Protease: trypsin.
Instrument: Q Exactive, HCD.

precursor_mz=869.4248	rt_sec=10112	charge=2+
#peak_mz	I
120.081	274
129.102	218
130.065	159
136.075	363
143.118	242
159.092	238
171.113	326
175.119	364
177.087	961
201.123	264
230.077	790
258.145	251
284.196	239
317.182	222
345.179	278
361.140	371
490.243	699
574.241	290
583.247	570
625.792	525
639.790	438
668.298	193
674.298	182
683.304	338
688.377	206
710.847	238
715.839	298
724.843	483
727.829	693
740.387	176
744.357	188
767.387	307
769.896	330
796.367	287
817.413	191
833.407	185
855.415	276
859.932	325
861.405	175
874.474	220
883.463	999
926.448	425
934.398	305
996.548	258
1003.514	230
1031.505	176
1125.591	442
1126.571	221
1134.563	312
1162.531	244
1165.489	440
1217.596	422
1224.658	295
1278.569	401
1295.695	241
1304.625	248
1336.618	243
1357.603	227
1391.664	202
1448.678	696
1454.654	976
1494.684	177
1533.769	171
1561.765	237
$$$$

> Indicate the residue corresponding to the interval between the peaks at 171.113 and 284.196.
With a residue mass of 113.084, leucine or isoleucine (L/I) matches the gap of 113.083.

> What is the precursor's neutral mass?
Using (m/z − 1.00728) × 2, the mass is 1736.835 Da.

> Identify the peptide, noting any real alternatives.
LGLPSEDRYWSSGISA
Probability correct: 0.99

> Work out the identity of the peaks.
136.075: imm(Y) | 143.118: a2 | 159.092: imm(W) | 171.113: b2 | 177.087: y2 | 258.145: internal SGI | 284.196: b3 | 345.179: internal SSGI | 715.839: b13-H2O++ | 724.843: b13++ | 727.829: y13++ | 1217.596: b10 | 1304.625: b11 | 1357.603: y12 | 1391.664: b12 | 1448.678: b13 | 1454.654: y13 | 1533.769: a14 | 1561.765: b14